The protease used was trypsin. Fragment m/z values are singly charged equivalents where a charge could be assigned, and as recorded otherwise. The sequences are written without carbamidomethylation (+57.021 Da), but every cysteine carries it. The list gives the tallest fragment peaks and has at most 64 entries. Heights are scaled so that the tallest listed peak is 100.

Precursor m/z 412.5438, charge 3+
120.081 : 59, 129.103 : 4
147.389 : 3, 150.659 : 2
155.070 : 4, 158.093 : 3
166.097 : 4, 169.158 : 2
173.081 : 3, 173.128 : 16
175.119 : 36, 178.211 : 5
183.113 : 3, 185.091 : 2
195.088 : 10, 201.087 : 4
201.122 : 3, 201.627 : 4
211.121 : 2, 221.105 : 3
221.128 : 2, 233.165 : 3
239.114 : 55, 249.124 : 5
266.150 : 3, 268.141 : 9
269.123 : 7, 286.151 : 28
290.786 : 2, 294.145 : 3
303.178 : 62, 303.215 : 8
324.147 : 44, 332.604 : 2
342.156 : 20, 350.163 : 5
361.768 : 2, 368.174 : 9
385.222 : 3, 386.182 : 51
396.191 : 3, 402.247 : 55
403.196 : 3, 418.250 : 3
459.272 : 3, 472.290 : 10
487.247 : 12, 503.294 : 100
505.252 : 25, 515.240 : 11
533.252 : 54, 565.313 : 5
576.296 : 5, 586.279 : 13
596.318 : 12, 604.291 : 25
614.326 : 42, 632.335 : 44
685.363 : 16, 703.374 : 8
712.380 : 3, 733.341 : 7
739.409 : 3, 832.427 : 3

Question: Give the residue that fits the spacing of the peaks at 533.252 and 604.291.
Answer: The gap is 71.039, which matches alanine (A), residue mass 71.037.

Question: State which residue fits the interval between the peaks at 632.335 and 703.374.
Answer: The gap comes to 71.039. The residue that fits is alanine (A), residue mass 71.037.

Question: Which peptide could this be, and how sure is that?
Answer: HTFFAETVQR
Match confidence: 99%

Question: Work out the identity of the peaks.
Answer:
- y1, 175.119
- y2, 303.178
- y3, 402.247
- y3^2, 201.627
- y4, 503.294
- y5, 632.335
- y6, 703.374
- b2, 239.114
- b3, 386.182
- b4, 533.252
- b5, 604.291
- y1-17, 158.093
- y2-17, 286.151
- y3-17, 385.222
- y5-18, 614.326
- y6-18, 685.363
- y7-18, 832.427
- b2-18, 221.105
- b3-18, 368.174
- b4-18, 515.240
- b5-18, 586.279
- a2, 211.121
- a5, 576.296
- internal-TV-28, 173.128
- internal-TV-18, 183.113
- internal-AE, 201.087
- internal-TV, 201.122
- internal-TF-28, 221.128
- internal-TF, 249.124
- internal-TFF, 396.191
- immonium F, 120.081

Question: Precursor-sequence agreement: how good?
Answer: m/z calculated: 412.5438. Resulting error: +0.1 ppm.